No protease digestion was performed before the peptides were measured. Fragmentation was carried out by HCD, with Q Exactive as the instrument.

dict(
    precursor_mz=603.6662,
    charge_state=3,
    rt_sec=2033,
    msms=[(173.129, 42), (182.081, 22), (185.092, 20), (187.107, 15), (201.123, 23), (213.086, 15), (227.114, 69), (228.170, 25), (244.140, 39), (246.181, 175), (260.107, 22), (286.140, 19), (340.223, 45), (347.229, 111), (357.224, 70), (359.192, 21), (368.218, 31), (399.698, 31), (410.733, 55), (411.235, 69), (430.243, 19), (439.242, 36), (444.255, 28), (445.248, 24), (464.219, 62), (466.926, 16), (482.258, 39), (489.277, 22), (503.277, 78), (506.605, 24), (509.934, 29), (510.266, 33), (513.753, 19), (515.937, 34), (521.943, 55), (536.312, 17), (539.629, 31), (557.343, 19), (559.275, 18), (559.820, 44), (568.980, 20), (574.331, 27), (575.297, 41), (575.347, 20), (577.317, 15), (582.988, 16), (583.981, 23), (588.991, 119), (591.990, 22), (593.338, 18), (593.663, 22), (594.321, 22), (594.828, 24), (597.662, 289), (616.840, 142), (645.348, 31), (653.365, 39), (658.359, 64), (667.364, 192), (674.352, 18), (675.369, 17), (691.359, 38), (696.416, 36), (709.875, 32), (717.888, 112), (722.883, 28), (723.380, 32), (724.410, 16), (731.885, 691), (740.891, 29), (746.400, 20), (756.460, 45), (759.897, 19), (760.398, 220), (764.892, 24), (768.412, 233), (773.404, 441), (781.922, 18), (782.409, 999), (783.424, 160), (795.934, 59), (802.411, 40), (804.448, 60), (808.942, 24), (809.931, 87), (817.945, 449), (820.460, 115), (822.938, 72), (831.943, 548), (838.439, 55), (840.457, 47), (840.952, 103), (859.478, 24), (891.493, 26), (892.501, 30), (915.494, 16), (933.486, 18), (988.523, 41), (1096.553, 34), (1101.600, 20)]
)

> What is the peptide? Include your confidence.
SRTVIRYELNTETVK (99%)

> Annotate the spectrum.
173.13 internal TV-CO | 201.12 internal TV | 227.11 b2-NH3 | 228.17 y2-H2O | 244.14 b2 | 246.18 y2 | 347.23 y3 | 357.22 b6^2 | 430.24 b7-NH3^2 | 444.26 b4 | 503.28 b8^2 | 557.34 b5 | 559.82 b9^2 | 577.32 y5 | 597.66 prec-H2O^3 | 616.84 b10^2 | 658.36 b11-H2O^2 | 667.36 b11^2 | 691.36 y6 | 696.42 b6-NH3 | 722.88 b12-H2O^2 | 723.38 b12-H2O^2 M+1 | 731.89 b12^2 | 773.40 b13-H2O^2 | 782.41 b13^2 | 783.42 y13^2 | 804.45 y7 | 822.94 b14-H2O^2 | 831.94 b14^2 | 859.48 b7-NH3 | 933.49 y8 | 988.52 b8-NH3 | 1096.55 y9 | 1101.60 b9-NH3

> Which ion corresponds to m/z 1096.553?
The peak at m/z 1096.553 is assigned to y9, which represents the last 9 residues (YELNTETVK), charge 1+.

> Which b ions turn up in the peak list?
b2, b4, b5, b6, b8, b9, b10, b11, b12, b13 and b14.

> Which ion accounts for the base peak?
The ion b13^2 gives the peak at m/z 782.409; it corresponds to the first 13 residues (SRTVIRYELNTET), charge 2+.

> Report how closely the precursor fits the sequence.
Calculated m/z 603.6670 implies an error of -1.3 ppm.